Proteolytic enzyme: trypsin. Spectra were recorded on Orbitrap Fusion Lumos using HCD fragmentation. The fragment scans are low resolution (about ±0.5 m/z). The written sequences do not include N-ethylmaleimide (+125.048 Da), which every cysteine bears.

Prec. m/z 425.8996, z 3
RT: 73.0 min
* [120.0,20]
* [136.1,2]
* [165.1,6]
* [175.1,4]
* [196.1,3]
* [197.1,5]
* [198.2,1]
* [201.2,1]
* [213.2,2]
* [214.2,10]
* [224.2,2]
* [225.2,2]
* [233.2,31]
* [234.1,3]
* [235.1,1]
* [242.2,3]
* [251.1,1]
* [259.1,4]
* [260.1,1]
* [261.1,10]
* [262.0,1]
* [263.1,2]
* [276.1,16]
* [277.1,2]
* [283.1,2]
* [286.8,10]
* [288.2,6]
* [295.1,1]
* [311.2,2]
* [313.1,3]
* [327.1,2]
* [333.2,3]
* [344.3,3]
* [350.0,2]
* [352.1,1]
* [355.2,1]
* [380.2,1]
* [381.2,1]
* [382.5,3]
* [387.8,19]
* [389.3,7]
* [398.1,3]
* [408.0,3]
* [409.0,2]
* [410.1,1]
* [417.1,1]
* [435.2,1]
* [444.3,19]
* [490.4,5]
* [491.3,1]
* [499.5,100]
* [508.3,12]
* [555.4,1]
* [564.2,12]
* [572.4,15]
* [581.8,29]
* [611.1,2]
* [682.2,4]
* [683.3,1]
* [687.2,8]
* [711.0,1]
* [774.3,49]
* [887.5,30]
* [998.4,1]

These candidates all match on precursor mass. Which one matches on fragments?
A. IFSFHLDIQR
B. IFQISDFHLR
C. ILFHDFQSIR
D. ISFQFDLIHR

Choice B (IFQISDFHLR).

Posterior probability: 99%
Identified fragments: imm F (120.0), y1 (175.1), y3^2 (213.2), a2 (233.2), b2 (261.1), y2 (288.2), y6^2 (387.8), b3 (389.3), y7^2 (444.3), y8-H2O^2 (499.5), y8^2 (508.3), y4 (572.4), y9^2 (581.8), y5 (687.2), y6 (774.3), y7 (887.5)